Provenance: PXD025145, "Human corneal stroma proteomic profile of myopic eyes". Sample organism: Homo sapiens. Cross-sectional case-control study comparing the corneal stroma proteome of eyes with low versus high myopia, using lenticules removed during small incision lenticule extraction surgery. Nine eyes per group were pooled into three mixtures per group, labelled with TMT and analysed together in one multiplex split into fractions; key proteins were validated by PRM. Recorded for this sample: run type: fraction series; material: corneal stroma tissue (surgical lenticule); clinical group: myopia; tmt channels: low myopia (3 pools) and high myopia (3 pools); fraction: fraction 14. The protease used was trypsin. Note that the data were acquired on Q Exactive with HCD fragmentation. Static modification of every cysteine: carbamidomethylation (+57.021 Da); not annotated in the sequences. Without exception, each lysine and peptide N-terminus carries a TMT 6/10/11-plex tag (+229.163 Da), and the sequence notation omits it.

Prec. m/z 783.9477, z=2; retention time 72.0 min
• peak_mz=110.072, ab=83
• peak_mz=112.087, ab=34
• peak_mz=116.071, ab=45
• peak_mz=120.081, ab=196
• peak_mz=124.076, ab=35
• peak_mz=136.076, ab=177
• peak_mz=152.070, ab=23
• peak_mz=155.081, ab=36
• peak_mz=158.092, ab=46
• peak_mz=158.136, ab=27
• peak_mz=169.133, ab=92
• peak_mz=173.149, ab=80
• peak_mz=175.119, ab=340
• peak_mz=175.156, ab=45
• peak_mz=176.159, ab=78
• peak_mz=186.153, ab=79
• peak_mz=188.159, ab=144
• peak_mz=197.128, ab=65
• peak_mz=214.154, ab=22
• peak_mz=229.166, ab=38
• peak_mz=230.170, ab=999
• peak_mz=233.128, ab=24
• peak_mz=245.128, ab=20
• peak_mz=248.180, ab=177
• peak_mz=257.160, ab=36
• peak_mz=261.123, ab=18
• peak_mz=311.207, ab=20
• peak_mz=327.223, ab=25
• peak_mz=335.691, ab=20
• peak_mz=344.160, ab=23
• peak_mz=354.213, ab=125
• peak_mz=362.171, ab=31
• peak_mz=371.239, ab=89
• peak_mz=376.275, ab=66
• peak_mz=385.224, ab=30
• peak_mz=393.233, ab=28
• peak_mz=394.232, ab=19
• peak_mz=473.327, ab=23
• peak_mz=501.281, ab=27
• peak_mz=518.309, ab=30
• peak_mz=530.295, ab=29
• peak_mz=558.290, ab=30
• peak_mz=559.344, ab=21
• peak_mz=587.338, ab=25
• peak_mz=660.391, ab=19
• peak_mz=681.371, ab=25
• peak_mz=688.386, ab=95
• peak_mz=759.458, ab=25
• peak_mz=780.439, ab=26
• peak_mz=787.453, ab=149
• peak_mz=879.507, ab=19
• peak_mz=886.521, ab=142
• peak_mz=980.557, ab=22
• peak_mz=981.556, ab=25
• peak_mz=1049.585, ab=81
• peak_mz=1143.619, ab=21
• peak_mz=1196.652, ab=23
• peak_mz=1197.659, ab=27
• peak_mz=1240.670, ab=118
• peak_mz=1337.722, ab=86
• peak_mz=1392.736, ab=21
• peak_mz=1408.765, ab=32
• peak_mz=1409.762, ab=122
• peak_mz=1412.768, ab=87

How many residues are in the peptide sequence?
It has 11 residues.

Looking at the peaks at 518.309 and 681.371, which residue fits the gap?
gap=163.062; residue=tyrosine (Y); residue mass=163.063

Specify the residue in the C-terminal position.
Arginine [R].

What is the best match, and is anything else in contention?
PPYTVVYFPVR
Match probability: 0.99
Alternatives: none close

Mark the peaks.
175.12 -> y1; 371.24 -> y3; 518.31 -> y4; 681.37 -> y5; 780.44 -> y6; 879.51 -> y7; 980.56 -> y8; 1143.62 -> y9; 1240.67 -> y10; 327.22 -> b1; 587.34 -> b3; 688.39 -> b4; 787.45 -> b5; 886.52 -> b6; 1049.59 -> b7; 1196.65 -> b8; 158.09 -> y1-NH3; 257.16 -> y2-NH3; 354.21 -> y3-NH3; 501.28 -> y4-NH3; 559.34 -> a3; 660.39 -> a4; 759.46 -> a5; 344.16 -> int PYT-H2O; 362.17 -> int PYT; 112.09 -> immonium R-NH3; 120.08 -> immonium F; 136.08 -> immonium Y; 230.17 -> whole tag; 981.56 -> y8 13C; 1197.66 -> b8 13C

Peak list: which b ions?
b1, b3, b4, b5, b6, b7 and b8.

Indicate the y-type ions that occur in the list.
y1, y3, y4, y5, y6, y7, y8, y9 and y10.